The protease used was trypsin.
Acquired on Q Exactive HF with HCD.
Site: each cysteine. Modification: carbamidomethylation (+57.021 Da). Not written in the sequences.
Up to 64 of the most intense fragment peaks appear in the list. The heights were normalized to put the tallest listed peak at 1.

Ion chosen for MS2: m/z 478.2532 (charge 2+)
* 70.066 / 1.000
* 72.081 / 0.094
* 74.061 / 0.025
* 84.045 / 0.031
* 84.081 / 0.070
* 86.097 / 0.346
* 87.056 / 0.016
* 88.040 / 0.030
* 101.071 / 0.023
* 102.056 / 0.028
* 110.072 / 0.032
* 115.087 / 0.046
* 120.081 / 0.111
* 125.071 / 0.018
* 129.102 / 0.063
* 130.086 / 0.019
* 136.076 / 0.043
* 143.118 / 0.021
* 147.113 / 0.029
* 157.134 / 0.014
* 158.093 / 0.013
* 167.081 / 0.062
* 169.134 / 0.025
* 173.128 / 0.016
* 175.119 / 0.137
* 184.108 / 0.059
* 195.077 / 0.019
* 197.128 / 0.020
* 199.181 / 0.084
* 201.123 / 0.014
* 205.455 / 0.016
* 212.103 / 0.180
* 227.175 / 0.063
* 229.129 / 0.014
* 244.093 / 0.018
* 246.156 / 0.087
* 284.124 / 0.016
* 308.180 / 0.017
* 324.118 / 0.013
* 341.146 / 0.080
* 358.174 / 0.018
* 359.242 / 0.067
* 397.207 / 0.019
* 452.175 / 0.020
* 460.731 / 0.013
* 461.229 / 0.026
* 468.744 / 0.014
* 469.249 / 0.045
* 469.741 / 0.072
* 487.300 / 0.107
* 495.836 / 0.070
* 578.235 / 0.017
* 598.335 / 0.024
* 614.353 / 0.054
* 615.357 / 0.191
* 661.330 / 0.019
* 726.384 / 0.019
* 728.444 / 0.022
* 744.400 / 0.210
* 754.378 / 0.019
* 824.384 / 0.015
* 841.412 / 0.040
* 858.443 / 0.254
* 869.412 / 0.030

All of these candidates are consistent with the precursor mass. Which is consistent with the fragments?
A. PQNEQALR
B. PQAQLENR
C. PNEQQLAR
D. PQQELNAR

It is C, PNEQQLAR. In terms of matched b and y ions, the counts are 4 for A, 2 for B, 10 for C and 3 for D.

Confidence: very high, 99%
Marked peaks:
175.119	y1
246.156	y2
359.242	y3
487.300	y4
615.357	y5
308.180	y5^2
744.400	y6
858.443	y7
212.103	b2
341.146	b3
158.093	y1-NH3
229.129	y2-NH3
598.335	y5-NH3
726.384	y6-H2O
841.412	y7-NH3
195.077	b2-NH3
324.118	b3-NH3
452.175	b4-NH3
184.108	a2
469.249	prec-H2O^2
469.741	prec-NH3^2
244.093	int(NE)
70.066	immonium P
84.045	immonium E-H2O
86.097	immonium L/I
87.056	immonium N
101.071	immonium Q
102.056	immonium E